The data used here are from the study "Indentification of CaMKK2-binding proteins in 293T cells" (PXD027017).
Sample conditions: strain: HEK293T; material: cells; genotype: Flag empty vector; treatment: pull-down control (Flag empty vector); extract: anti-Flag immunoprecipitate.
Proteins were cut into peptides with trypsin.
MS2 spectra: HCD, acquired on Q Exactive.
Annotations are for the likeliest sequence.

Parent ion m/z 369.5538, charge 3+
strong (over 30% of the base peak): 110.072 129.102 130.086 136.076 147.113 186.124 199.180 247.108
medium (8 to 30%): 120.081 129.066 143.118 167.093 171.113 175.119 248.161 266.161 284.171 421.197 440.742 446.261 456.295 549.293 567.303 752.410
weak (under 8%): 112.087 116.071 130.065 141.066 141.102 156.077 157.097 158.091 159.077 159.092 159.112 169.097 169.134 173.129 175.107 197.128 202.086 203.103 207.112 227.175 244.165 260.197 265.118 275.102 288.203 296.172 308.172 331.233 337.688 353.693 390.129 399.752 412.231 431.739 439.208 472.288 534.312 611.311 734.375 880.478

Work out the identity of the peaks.
y1: 147.11
y2: 284.17
y4: 567.30
y7^2: 412.23
y8: 880.48
y8^2: 440.74
b2: 227.18
y1-H2O: 129.10
y1-NH3: 130.09
y2-H2O: 266.16
y4-H2O: 549.29
a2: 199.18
internal PWH: 421.20
imm H: 110.07
imm W: 159.09

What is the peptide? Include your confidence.
IIGAGKPWHK
Certainty: 0.99
Could also be: -

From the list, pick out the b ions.
b2.

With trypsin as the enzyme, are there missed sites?
No site was missed.